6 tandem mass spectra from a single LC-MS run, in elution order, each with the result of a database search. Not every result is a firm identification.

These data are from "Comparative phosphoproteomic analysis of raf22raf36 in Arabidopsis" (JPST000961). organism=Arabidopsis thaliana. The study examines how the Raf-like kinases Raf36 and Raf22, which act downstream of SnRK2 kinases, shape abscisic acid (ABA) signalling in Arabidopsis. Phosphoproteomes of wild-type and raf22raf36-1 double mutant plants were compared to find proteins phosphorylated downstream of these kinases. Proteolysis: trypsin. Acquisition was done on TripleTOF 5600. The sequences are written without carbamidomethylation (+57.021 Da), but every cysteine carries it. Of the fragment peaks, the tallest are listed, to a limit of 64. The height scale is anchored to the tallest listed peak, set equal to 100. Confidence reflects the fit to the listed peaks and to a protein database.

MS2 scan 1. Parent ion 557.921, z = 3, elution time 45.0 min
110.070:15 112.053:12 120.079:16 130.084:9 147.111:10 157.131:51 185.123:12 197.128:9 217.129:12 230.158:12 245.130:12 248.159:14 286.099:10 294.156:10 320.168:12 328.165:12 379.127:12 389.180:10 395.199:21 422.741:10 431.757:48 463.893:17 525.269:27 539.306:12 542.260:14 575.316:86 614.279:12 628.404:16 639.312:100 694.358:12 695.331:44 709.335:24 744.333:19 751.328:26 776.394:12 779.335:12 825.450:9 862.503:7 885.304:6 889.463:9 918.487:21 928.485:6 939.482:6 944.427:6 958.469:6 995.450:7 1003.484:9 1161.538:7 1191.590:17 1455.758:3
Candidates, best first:
- ALS[+79.9663]ESTNLHPFM[+15.9949]TK - medium, 75%
- ALSES[+79.9663]TNLHPFM[+15.9949]TK - very low, 20%
Localization is not certain.
Neutral mass: 1670.741 Da
Peak identities for the leading candidate: 147.111 is y1, 248.159 is y2, 395.199 is y3, 542.260 is y4, 639.312 is y5, 320.168 is y5++, 889.463 is y7, 1003.484 is y8, 1191.590 is y10, 130.084 is y1-NH3, 575.316 is y5-CH4SO, 695.331 is y12-H3PO4++, 157.131 is a2, 525.269 is p-H3PO4+++, 245.130 is PF internal, 110.070 is imm H, 120.079 is imm F

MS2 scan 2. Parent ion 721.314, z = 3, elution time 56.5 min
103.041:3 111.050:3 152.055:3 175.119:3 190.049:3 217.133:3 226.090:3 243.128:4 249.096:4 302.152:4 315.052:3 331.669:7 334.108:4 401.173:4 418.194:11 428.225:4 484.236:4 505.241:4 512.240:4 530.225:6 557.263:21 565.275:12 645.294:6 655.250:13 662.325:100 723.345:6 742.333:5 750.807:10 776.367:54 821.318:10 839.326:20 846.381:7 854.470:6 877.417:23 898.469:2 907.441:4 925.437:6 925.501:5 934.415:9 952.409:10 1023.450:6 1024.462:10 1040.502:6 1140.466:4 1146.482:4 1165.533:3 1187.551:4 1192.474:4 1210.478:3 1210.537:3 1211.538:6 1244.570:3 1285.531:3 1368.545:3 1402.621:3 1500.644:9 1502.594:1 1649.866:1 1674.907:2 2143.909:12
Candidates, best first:
- RTTS[+79.9663]EPSLADM[+15.9949]TNPFGGER - low, 40%
- RTT[+79.9663]SEPSLADM[+15.9949]TNPFGGER - very low, 30%
- RT[+79.9663]TSEPSLADM[+15.9949]TNPFGGER - very low, 25%
Localization is not certain.
Neutral mass: 2160.920 Da
Peak identities for the leading candidate: 175.119 is y1, 565.275 is y5, 662.325 is y6, 331.669 is y6++, 776.367 is y7, 877.417 is y8, 1024.462 is y9, 1210.537 is y11, 655.250 is b5, 839.326 is b7, 952.409 is b8, 1023.450 is b9, 1285.531 is b11, 750.807 is b13++, 401.173 is y4-NH3, 645.294 is y6-NH3, 428.225 is b4-H3PO4, 557.263 is b5-H3PO4, 821.318 is b7-H2O, 934.415 is b8-H2O, 1040.502 is b10-H3PO4, 1187.551 is b11-H3PO4, 1368.545 is b12-H2O, 1402.621 is b13-H3PO4, 302.152 is PFG internal, 334.108 is ADM[+15.9949] internal

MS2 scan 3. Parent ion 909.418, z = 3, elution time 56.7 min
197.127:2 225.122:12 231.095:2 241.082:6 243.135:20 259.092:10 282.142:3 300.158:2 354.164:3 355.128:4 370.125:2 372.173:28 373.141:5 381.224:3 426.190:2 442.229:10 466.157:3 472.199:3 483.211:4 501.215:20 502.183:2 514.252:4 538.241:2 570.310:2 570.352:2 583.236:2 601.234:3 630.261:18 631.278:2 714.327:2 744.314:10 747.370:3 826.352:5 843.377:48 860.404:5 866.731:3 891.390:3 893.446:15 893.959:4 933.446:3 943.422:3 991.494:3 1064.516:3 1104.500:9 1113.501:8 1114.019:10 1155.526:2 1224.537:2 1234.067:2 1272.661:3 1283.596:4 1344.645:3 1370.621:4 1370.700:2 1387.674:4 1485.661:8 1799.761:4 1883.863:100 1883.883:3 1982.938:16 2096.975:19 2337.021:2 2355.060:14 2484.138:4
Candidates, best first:
- [+42.0106]-SIEEENVPTTVDSGAADTTVKS[+79.9663]PEK - fairly high, 85%
Modifications: acetylation on the N-terminus and phosphorylation on S22
Formula: C110H181N28O50P
Neutral mass: 2725.232 Da
Peak identities: 1155.526 is y10, 1283.596 is y12, 1370.621 is y13, 1485.661 is y14, 1883.863 is y18, 1982.938 is y19, 2096.975 is y20, 1113.501 is y21++, 2355.060 is y22, 2484.138 is y23, 243.135 is b2, 372.173 is b3, 501.215 is b4, 630.261 is b5, 744.314 is b6, 843.377 is b7, 442.229 is y4-H3PO4, 1272.661 is y13-H3PO4, 1387.674 is y14-H3PO4, 893.446 is y18-H3PO4++, 933.446 is y18-H2O++, 1064.516 is y21-H3PO4++, 1104.500 is y21-H2O++, 225.122 is b2-H2O, 354.164 is b3-H2O, 483.211 is b4-H2O, 826.352 is b7-NH3, 2337.021 is b22-NH3, 197.127 is VP internal, 241.082 is EE-H2O internal, 259.092 is EE internal, 300.158 is PTT internal, 514.252 is PTTVD internal

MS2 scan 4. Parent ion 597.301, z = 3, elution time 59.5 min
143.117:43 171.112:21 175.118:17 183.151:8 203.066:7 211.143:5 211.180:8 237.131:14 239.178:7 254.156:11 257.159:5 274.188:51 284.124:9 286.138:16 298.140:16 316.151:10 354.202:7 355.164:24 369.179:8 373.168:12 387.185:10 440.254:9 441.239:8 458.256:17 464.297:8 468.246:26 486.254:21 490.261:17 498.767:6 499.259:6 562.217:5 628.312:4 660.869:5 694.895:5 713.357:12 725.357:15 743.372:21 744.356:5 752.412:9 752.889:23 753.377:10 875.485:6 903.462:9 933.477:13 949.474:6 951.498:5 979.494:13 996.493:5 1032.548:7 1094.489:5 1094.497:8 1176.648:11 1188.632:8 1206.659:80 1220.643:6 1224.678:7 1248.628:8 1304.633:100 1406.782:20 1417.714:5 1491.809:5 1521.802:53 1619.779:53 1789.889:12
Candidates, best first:
- AVDSLPLPRPSS[+79.9663]SEVR - low, 55%
- AVDSLPLPRPS[+79.9663]SSEVR - low, 45%
Localization is not certain.
Neutral mass: 1788.881 Da
Peak identities for the leading candidate: 175.118 is y1, 274.188 is y2, 490.261 is y4, 1094.497 is y9, 1304.633 is y11, 1417.714 is y12, 752.889 is y13++, 1619.779 is y14, 171.112 is b2, 286.138 is b3, 373.168 is b4, 486.254 is b5, 257.159 is y2-NH3, 743.372 is y7-H3PO4, 498.767 is y9-H3PO4++, 1206.659 is y11-H3PO4, 1406.782 is y13-H3PO4, 744.356 is y13-NH3++, 1521.802 is y14-H3PO4, 355.164 is b4-H2O, 468.246 is b5-H2O, 143.117 is a2, 458.256 is a5, 1789.889 is p, 203.066 is DS internal, 211.143 is LP internal, 298.140 is DSL-H2O internal, 316.151 is DSL internal, 464.297 is PLPR internal

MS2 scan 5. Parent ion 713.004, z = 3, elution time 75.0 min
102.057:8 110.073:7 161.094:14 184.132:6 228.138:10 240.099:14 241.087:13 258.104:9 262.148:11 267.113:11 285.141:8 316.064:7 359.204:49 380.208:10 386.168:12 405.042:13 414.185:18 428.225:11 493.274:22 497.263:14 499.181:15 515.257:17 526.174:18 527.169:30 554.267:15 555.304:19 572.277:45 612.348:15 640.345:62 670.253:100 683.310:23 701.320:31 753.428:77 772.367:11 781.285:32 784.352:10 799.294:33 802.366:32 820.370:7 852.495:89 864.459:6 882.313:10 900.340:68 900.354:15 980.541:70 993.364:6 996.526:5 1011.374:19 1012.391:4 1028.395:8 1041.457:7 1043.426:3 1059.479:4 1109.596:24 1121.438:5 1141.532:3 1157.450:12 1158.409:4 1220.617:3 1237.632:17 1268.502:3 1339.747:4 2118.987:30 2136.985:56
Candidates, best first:
- LLEHFLVQEQTEGSS[+79.9663]PSR - fairly high, 95%
Modifications: phosphorylation on S15
Formula: C89H142N25O34P
Neutral mass: 2135.990 Da
Peak identities: 262.148 is y2, 359.204 is y3, 670.253 is y6, 799.294 is y7, 900.340 is y8, 1028.395 is y9, 1157.450 is y10, 493.274 is b4, 640.345 is b5, 753.428 is b6, 852.495 is b7, 980.541 is b8, 1109.596 is b9, 555.304 is b9++, 428.225 is y4-H3PO4, 515.257 is y5-H3PO4, 572.277 is y6-H3PO4, 701.320 is y7-H3PO4, 781.285 is y7-H2O, 802.366 is y8-H3PO4, 1011.374 is y9-NH3, 1059.479 is y10-H3PO4, 1220.617 is b10-NH3, 612.348 is a5, 2136.985 is p, 386.168 is QEQ internal, 110.073 is imm H

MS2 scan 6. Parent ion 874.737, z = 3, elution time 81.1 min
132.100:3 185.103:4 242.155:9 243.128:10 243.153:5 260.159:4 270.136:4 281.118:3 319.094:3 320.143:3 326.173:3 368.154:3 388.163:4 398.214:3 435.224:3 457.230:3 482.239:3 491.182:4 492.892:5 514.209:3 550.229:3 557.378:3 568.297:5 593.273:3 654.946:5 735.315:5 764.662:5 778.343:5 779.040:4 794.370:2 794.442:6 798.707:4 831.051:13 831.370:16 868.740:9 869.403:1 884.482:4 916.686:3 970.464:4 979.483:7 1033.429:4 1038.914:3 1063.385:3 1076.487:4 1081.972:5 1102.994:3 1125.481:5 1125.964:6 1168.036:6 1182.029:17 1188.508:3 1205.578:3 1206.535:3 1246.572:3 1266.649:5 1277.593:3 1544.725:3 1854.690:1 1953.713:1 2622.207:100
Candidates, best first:
- LSSPNSPGSNHQAGSS[+79.9663]QHPDLALQL - low, 45%
- LSSPNSPGSNHQAGS[+79.9663]SQHPDLALQL - low, 40%
Localization is not certain.
Neutral mass: 2621.189 Da
Peak identities for the leading candidate: 132.100 is y1, 260.159 is y2, 1544.725 is y14, 1168.036 is y22++, 1206.535 is b12, 1277.593 is b13, 1033.429 is b20++, 1125.481 is b22++, 1182.029 is b23++, 1076.487 is b22-H3PO4++, 868.740 is p-H2O+++, 2622.207 is p